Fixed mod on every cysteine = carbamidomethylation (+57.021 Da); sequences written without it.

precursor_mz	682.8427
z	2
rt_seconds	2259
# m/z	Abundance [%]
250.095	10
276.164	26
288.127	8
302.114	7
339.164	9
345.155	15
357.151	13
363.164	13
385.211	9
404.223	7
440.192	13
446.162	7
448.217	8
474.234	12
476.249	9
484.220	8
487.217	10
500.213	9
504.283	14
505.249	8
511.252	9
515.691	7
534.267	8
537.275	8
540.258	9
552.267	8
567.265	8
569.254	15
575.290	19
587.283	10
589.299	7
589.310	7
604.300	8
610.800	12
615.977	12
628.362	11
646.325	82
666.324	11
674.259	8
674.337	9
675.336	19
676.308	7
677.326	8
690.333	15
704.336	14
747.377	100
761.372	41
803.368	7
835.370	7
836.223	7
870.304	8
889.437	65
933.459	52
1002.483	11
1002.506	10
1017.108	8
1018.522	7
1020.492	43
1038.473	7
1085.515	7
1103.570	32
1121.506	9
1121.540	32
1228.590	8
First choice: FNTIQAADIDTR
Certainty: 0.99
Chemical formula: C58H93N17O21 | Calculated monoisotopic mass: 1363.6732 Da | Precursor mass error: -1.7 ppm | Cleavages seen: 7 of 11 | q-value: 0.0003 | Protein's organism: Homo sapiens
Interpreted peaks: 276.164 -> y2 | 345.155 -> b3-H2O | 363.164 -> b3 | 476.249 -> b4 | 504.283 -> y4 | 587.283 -> b5-NH3 | 604.300 -> b5 | 674.337 -> precursor-NH3²⁺ | 675.336 -> b6 | 690.333 -> y6 | 761.372 -> y7 | 889.437 -> y8 | 1002.506 -> y9 | 1103.570 -> y10

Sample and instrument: The specimen is from Homo sapiens. FreeStyle 293-F lysates; anti-FLAG (or streptavidin) enrichment on AssayMap Bravo; reduction, alkylation, trypsin/Lys-C digest; nanoElute C18 80 min gradient on timsTOF Pro, DDA-PASEF and DIA-PASEF; Mascot search and Skyline quantification. Conditions of this sample: strain: FreeStyle 293-F; material: cells; treatment: vehicle (DMSO); time: 10 min. Proteins were digested with trypsin.